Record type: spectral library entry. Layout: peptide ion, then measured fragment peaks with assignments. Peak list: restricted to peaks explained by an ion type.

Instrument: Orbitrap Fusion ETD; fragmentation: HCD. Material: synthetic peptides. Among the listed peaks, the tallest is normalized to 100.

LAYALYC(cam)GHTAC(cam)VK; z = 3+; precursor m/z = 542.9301
Masse 136.076, Int. 100 Imm-Y
Masse 721.829, Int. 72 y12^2+
Masse 604.778, Int. 71 y10^2+
Masse 548.235, Int. 66 y9^2+
Masse 147.113, Int. 61 y1
Masse 157.133, Int. 58 a2
Masse 129.102, Int. 56 y1-18
Masse 640.296, Int. 51 y11^2+
Masse 185.129, Int. 43 b2
Masse 110.071, Int. 41 Imm-H
Masse 932.393, Int. 39 y8
Masse 235.107, Int. 39 int(AY)
Masse 757.356, Int. 30 y13^2+
Masse 207.113, Int. 29 int(AY-28)
Masse 1095.467, Int. 29 y9
Masse 772.376, Int. 27 y7
Masse 173.092, Int. 22 int(TA)
Masse 130.086, Int. 13 y1-17
Masse 155.081, Int. 11 int(TA-18)
Estimated probability: 0.99

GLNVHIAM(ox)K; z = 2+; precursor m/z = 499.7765
Masse 129.102, Int. 100 y1-18
Masse 147.113, Int. 74 y1
Masse 143.118, Int. 65 a2
Masse 615.326, Int. 58 y5
Masse 110.071, Int. 55 Imm-H
Masse 285.156, Int. 43 b3
Masse 414.723, Int. 38 y7^2+
Masse 130.086, Int. 37 y1-17
Masse 171.112, Int. 33 b2
Masse 365.185, Int. 28 y3
Masse 828.438, Int. 28 y7
Masse 478.267, Int. 24 y4
Masse 764.435, Int. 23 y7-64
Masse 551.329, Int. 20 y5-64
Masse 521.279, Int. 20 b5
Masse 714.408, Int. 17 y6
Masse 705.410, Int. 15 b7
Estimated probability: 0.99

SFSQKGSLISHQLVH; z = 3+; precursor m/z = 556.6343
Masse 207.112, Int. 100 a2
Masse 156.077, Int. 90 y1
Masse 110.071, Int. 59 Imm-H
Masse 717.896, Int. 48 y13^2+ isotope
Masse 717.394, Int. 40 y13^2+
Masse 720.379, Int. 37 y6
Masse 235.107, Int. 27 b2
Masse 478.934, Int. 27 y13^3+ isotope
Masse 545.800, Int. 27 y10^2+
Masse 650.833, Int. 25 b12^2+
Masse 550.962, Int. 25 prec-17^3+
Masse 609.849, Int. 23 y11^2+
Masse 835.430, Int. 21 b8
Masse 478.599, Int. 21 y13^3+
Masse 360.693, Int. 20 y6^2+
Masse 707.380, Int. 18 b13^2+
Masse 120.081, Int. 18 Imm-F
Masse 757.422, Int. 16 b14^2+ isotope
Masse 551.289, Int. 16 prec-17^3+ isotope
Masse 651.345, Int. 14 b12^2+ isotope
Masse 466.239, Int. 14 int(ISHQ)
Masse 756.911, Int. 14 b14^2+
Masse 216.098, Int. 13 int(SQ)
Masse 255.145, Int. 12 y2
Masse 496.288, Int. 12 y4
Masse 317.176, Int. 12 y5^2+
Masse 633.339, Int. 12 y5
Masse 601.331, Int. 11 y11-17^2+
Estimated probability: 0.99